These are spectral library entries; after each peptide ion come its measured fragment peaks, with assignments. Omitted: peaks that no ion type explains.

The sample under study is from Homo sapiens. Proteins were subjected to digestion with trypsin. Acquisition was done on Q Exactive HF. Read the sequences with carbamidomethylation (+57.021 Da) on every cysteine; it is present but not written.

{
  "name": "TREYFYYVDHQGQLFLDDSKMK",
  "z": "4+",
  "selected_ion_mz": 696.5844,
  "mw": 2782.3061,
  "mz_values": [110.072,120.081,129.102,136.076,216.134,406.251,431.181,493.282,550.268,608.306,687.816,723.337,751.829,780.357,836.411,844.380,860.394,900.917,983.484,1237.555],
  "intensity_values": [10,100,45,53,6,6,6,17,5,7,4,34,8,8,32,81,10,28,9,7],
  "assignment": ["imm(H)","imm(F)","y1-H2O","imm(Y)","int SK","y3","int LDDS","y4","b4","y5","b10^2+","y6","b11^2+","b12^2+","y7","b13^2+","b6","b14^2+","y8","b9"]
}
Assignment confidence: very strong, 99%

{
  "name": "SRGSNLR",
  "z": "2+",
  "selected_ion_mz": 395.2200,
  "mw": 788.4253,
  "mz_values": [112.087,158.092,175.119,227.114,244.140,271.176,288.203,343.191,351.704,385.219,386.214,386.708,388.193,474.244,485.210,489.277,502.238,529.278,546.299,587.326,615.320,685.376],
  "intensity_values": [18,22,67,31,11,4,4,24,4,4,14,22,6,4,7,8,63,4,100,43,22,11],
  "assignment": ["imm(R-NH3)","y1-NH3","y1","b2-NH3","b2","y2-NH3","y2","y6-NH3^2+","y6^2+","y3-NH3","precursor-H2O^2+","precursor-NH3^2+","b4","a5","b5-NH3","y4","b5","y5-NH3","y5","a6","b6","y6-NH3"]
}
Assignment confidence: very strong, 99%

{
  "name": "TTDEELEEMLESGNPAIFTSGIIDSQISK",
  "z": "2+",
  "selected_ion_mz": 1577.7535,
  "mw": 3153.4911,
  "mz_values": [234.145,243.135,245.077,259.092,347.229,372.177,374.122,429.162,444.207,447.172,475.165,475.286,487.201,558.205,562.320,576.217,671.290,677.347,689.300,790.433,800.335,818.338,929.370,947.379,960.545,1047.568,1060.417,1078.415,1148.623,1173.510,1295.680,1408.754,1569.224,1747.896,1834.926],
  "intensity_values": [35,18,9,23,22,32,28,14,16,15,10,16,10,27,76,33,24,67,32,62,29,22,37,49,38,52,26,34,59,15,100,23,20,21,21],
  "assignment": ["y2","int EL","int DE","int EE","y3","int EEL","int DEE","b4-H2O","int IDSQ","b4","int TDEE","y4","int DEEL","b5-H2O","y5","b5","b6-H2O","y6","b6","y7","b7-H2O","b7","b8-H2O","b8","y9","y10","b9-H2O","b9","y11","b10-H2O","y12","y13","precursor-NH3^2+","y17","y18"]
}
Assignment confidence: very strong, 99%

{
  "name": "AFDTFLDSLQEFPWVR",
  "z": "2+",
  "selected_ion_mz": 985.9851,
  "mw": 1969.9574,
  "mz_values": [120.081,175.119,191.118,217.081,219.113,221.128,249.123,263.102,274.188,284.139,334.139,346.140,362.207,364.150,417.175,435.186,460.266,477.233,540.294,554.259,557.319,564.242,582.259,704.389,833.428,944.455,961.490,1074.571,1161.603,1259.599,1276.633,1389.715,1536.781],
  "intensity_values": [45,36,41,21,28,15,16,9,8,11,19,33,4,21,25,31,10,6,15,8,100,15,9,54,29,8,48,22,58,6,70,46,15],
  "assignment": ["imm(F)","y1","a2","int DT","b2","int TF-CO","int TF","int FD","y2","int PW","b3","int FDT-H2O","int TFL","int FDT","b4-H2O","b4","y3","int DTFL","y4-NH3","a5","y4","b5-H2O","b5","y5","y6","y7-NH3","y7","y8","y9","y10-NH3","y10","y11","y12"]
}
Assignment confidence: very strong, 99%